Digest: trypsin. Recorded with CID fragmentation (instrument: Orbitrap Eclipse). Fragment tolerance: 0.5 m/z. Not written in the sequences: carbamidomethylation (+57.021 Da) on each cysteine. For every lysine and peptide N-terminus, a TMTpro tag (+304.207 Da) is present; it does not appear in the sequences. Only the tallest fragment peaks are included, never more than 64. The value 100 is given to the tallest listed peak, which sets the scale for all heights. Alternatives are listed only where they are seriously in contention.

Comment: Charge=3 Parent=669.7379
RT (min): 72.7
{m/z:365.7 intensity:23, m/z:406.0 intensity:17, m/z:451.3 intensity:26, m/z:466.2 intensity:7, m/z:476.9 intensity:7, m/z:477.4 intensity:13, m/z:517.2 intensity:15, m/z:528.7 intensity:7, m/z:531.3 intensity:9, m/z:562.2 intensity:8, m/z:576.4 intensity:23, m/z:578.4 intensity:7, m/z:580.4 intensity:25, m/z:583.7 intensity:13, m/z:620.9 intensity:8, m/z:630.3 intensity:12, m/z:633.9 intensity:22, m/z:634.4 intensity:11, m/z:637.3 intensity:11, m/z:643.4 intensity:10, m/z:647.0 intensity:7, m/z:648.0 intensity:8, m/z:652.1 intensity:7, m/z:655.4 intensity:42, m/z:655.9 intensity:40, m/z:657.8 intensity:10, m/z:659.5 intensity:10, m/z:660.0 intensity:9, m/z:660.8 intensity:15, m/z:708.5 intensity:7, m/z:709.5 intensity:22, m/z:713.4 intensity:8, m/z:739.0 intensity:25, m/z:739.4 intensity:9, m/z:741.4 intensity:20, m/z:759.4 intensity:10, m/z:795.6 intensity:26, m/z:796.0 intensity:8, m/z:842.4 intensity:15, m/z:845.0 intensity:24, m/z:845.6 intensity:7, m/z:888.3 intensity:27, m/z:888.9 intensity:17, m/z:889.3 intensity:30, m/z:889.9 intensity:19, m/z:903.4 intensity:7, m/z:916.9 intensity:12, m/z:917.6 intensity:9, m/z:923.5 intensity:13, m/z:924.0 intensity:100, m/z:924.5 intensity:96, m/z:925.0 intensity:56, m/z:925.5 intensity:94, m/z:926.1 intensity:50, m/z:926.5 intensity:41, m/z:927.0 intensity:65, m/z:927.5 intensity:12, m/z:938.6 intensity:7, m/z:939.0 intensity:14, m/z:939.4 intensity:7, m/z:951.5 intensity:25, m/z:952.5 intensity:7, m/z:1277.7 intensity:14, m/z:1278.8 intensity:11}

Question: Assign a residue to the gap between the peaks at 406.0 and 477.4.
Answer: Measured gap 71.4 versus residue mass 71.0: a match to alanine (A).

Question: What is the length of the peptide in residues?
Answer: 17 residues long.

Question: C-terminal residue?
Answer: Arginine, R.

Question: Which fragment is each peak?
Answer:
531.3: y(5)
741.4: y(7) +PL
1277.7: y(13)
406.0: b(1) +T
477.4: b(2) +A
365.7: b(4)++ +PR
633.9: b(10)++
739.0: b(12)++ +PL
795.6: b(13)++ +L
845.0: b(14)++ +V
888.3: b(15)++ +S
916.9: b(16)++ +G
708.5: y(14)-H2O++
713.4: b(4)-NH3
951.5: y(9) or b(7)-H2O
1278.8: y(13) 13C

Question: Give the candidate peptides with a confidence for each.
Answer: TAPRPAASPLPLLVSGR (prob. 0.99)

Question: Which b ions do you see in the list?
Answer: b1, b2, b4, b10, b12, b13, b14, b15 and b16.